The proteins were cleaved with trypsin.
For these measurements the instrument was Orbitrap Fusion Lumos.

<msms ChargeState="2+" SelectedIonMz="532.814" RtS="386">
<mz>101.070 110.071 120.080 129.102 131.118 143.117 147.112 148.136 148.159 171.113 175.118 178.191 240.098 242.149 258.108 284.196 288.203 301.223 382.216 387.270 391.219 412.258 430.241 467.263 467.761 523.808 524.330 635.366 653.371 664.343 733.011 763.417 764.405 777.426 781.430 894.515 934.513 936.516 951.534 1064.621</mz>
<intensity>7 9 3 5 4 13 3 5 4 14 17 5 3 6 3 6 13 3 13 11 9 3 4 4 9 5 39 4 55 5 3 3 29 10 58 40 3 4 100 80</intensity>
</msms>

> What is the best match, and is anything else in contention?
LGLQEHVIR (99%)

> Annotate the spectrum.
175.118 (y1+), 288.203 (y2+), 387.270 (y3+), 524.330 (y4+), 653.371 (y5+), 781.430 (y6+), 391.219 (y6++), 894.515 (y7+), 951.534 (y8+), 171.113 (b2+), 284.196 (b3+), 412.258 (b4+), 777.426 (b7+), 635.366 (y5-H2O+), 763.417 (y6-H2O+), 764.405 (y6-NH3+), 382.216 (y6-H2O++), 934.513 (y8-NH3+), 467.263 (y8-H2O++), 467.761 (y8-NH3++), 143.117 (a2+), 523.808 (parent-H2O++), 1064.621 (parent+), 240.098 (int QE-H2O), 242.149 (int LQ), 258.108 (int QE), 101.070 (immonium Q), 110.071 (immonium H)

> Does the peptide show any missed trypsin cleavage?
No, none.

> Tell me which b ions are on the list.
b2, b3, b4 and b7.

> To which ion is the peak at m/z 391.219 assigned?
The annotation at m/z 391.219 is y6++, which stands for the last 6 residues (QEHVIR), charge 2+.

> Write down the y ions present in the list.
y1, y2, y3, y4, y5, y6, y7 and y8.